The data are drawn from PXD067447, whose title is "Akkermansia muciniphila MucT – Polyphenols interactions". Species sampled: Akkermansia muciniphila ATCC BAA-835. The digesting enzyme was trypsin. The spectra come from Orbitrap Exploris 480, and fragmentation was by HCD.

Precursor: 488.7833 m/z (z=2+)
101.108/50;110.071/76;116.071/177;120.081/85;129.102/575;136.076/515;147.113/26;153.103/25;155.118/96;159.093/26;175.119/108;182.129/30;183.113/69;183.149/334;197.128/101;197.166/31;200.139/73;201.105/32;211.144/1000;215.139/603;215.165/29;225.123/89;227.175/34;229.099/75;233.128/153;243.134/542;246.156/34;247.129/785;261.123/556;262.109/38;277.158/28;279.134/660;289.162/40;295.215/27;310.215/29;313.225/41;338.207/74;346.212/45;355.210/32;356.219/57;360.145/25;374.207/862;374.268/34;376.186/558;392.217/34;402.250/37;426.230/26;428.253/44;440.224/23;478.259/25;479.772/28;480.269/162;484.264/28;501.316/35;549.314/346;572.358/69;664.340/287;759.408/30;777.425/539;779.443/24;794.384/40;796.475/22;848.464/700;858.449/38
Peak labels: 175.119 (y1 +R), 289.162 (y2 +N), 402.250 (y3 +L), 549.314 (y4 +F), 664.340 (y5 +D), 777.425 (y6 +L), 848.464 (y7 +A), 200.139 (b2 +KA), 313.225 (b3 +L), 428.253 (b4 +D), 759.408 (y6-H2O), 182.129 (b2-H2O), 183.113 (b2-NH3), 295.215 (b3-H2O), 101.108 (a1), 479.772 (precursor-H2O++), 480.269 (precursor-NH3++), 376.186 (int(LDF)), 120.081 (imm F)
Peptide call: KALDFLNR, 99%
Modified residues: none | Elemental formula: C44H73N13O12 | Calculated mass: 975.5502 Da | Neutral mass: 975.552 Da | Stretches of unproven order: none